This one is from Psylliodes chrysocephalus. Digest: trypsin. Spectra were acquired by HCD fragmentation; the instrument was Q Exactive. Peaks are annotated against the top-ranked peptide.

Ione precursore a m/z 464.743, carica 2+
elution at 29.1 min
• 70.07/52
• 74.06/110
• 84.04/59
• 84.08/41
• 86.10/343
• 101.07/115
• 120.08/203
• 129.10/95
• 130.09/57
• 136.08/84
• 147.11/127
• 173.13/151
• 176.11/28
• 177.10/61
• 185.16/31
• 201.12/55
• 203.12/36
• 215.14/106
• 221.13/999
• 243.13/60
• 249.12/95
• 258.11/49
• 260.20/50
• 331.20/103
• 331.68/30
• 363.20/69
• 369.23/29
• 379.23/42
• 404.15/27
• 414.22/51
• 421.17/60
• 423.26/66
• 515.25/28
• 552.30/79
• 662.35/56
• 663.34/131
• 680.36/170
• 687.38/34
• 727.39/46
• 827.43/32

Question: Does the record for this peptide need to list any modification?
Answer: No, nothing to report.

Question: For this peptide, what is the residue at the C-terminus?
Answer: Residue: lysine (K).

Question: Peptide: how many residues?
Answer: Residue count: 7.

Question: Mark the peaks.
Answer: y1 = 147.11 | y2 = 260.20 | y3 = 423.26 | y4 = 552.30 | y5 = 680.36 | y6 = 827.43 | y6++ = 414.22 | b2 = 249.12 | y1-H2O = 129.10 | y1-NH3 = 130.09 | y5-H2O = 662.35 | y5-NH3 = 663.34 | y5-H2O++ = 331.68 | a1 = 74.06 | a2 = 221.13 | int QE = 258.11 | int QEY = 421.17 | E-H2O immonium = 84.04 | K-NH3 immonium = 84.08 | L/I immonium = 86.10 | Q immonium = 101.07 | F immonium = 120.08 | Y immonium = 136.08

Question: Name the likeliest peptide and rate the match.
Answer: TFQEYLK
ID confidence: secure

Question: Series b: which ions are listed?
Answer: b2.

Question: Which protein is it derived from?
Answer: Uncharacterized protein (PSYICH_LOCUS1754, A0A9P0CJC7), residues 216 to 222.

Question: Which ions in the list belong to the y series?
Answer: y1, y2, y3, y4, y5 and y6.